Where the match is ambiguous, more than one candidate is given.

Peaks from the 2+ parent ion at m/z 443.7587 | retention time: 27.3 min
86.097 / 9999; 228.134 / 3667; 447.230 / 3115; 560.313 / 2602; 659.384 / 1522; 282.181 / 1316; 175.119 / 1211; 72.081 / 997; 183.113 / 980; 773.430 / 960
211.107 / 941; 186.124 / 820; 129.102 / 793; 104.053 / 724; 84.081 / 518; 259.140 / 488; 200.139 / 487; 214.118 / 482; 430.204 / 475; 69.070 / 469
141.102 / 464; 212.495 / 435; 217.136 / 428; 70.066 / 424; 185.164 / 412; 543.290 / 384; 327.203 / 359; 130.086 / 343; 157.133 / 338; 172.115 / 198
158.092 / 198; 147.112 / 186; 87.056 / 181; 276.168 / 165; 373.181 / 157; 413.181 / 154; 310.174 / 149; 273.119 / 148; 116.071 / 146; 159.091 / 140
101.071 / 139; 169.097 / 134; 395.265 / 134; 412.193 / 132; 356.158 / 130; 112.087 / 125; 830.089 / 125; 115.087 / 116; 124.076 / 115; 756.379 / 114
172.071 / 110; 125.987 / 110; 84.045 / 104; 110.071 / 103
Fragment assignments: 86.097 = L/I immonium, 228.134 = b2, 447.230 = y4, 560.313 = y5, 659.384 = y6, 175.119 = y1, 72.081 = V immonium, 773.430 = y7, 211.107 = b2-NH3, 186.124 = internal NV-CO, 259.140 = y2-NH3, 200.139 = a2, 214.118 = internal NV, 430.204 = y4-NH3, 543.290 = y5-NH3, 327.203 = b3, 158.092 = y1-NH3, 87.056 = N immonium, 276.168 = y2, 373.181 = y3-NH3, 310.174 = b3-NH3, 273.119 = internal GNT, 112.087 = R-NH3 immonium, 172.071 = internal GN
ID: INVIGNTR (almost certain)
Molecular formula: C37H67N13O12; Calculated mass: 885.5032 Da; Matched intensity: 75%; Cleavages seen: 6 of 7; Residues the ladder does not order: G5-N6

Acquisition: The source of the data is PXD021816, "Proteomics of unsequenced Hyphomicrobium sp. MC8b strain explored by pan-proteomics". This one is from Hyphomicrobium sp. MC8b. Proteolysis was carried out with trypsin. Data were collected on Q Exactive HF.